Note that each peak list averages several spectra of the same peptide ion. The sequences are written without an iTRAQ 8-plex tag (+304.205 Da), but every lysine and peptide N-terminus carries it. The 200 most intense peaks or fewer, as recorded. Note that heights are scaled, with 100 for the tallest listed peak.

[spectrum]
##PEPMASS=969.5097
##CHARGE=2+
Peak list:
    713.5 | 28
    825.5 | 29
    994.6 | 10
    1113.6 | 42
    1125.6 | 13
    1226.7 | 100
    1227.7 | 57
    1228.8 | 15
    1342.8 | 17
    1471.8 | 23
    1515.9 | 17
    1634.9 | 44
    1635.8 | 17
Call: YEDISVLGQRPVEE, about even
Peak assignments: [(825.5, "b4"), (994.6, "b6-NH3"), (1113.6, "y10"), (1226.7, "y11"), (1227.7, "y11+i")]

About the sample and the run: The sample is from Arabidopsis thaliana. Fragmentation: CID. Fragment m/z values are accurate only to about 0.5.